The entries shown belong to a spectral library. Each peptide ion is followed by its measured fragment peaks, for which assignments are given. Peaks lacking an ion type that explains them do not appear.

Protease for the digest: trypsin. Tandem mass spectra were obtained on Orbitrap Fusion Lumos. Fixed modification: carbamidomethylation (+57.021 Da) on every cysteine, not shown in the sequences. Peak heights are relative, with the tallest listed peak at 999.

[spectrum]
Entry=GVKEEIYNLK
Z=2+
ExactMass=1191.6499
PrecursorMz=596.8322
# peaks
m/z=129.102, int=999, id=a(2)
m/z=518.786, int=661, id=y(8)^2+
m/z=908.467, int=592, id=y(7)
m/z=559.320, int=430, id=y(9)-H2O^2+
m/z=779.429, int=346, id=y(6)
m/z=1036.566, int=250, id=y(8)
m/z=510.270, int=173, id=y(8)-NH3^2+
m/z=147.112, int=141, id=y(1)
m/z=890.461, int=139, id=y(7)-H2O
m/z=650.385, int=115, id=y(5)
m/z=537.302, int=111, id=y(4)
m/z=414.236, int=86, id=b(4)
m/z=933.462, int=81, id=b(8)
m/z=374.241, int=77, id=y(3)
m/z=260.198, int=76, id=y(2)
m/z=130.086, int=73, id=y(1)-NH3
Assignment confidence: 99%

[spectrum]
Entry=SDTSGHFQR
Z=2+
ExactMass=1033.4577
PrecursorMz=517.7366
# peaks
m/z=832.404, int=999, id=y(7)
m/z=731.356, int=988, id=y(6)
m/z=644.323, int=934, id=y(5)
m/z=587.303, int=554, id=y(4)
m/z=450.243, int=369, id=y(3)
m/z=203.066, int=362, id=b(2)
m/z=175.119, int=329, id=y(1)
m/z=110.071, int=199, id=imm(H)
m/z=175.072, int=194, id=a(2)
m/z=929.417, int=167, id=y(8)-H2O
m/z=407.700, int=156, id=y(7)-H2O^2+
m/z=303.176, int=148, id=y(2)
m/z=947.428, int=141, id=y(8)
m/z=286.103, int=113, id=b(3)-H2O
m/z=304.113, int=94, id=b(3)
m/z=585.224, int=86, id=b(6)
m/z=171.076, int=50, id=int TS-H2O
m/z=189.087, int=49, id=int TS
m/z=714.329, int=45, id=y(6)-NH3
m/z=195.088, int=41, id=int GH
m/z=357.175, int=40, id=y(6)-H2O^2+
m/z=161.090, int=38, id=int TS-CO
Assignment confidence: 99%

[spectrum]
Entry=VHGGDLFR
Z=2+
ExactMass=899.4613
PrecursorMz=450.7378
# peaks
m/z=664.340, int=999, id=y(6)
m/z=801.398, int=850, id=y(7)
m/z=110.071, int=466, id=imm(H)
m/z=237.134, int=308, id=b(2)
m/z=435.269, int=267, id=y(3)
m/z=550.297, int=225, id=y(4)
m/z=175.119, int=153, id=y(1)
m/z=209.139, int=141, id=a(2)
m/z=647.314, int=110, id=y(6)-NH3
m/z=784.371, int=106, id=y(7)-NH3
m/z=305.160, int=85, id=y(2)-NH3
m/z=252.109, int=59, id=int HGG
m/z=343.162, int=53, id=int GGDL
m/z=230.076, int=52, id=int GGD
m/z=367.137, int=43, id=int HGGD
m/z=120.081, int=41, id=imm(F)
m/z=322.187, int=36, id=y(2)
m/z=158.092, int=32, id=y(1)-NH3
m/z=392.198, int=19, id=y(7)-H2O^2+
Assignment confidence: 99%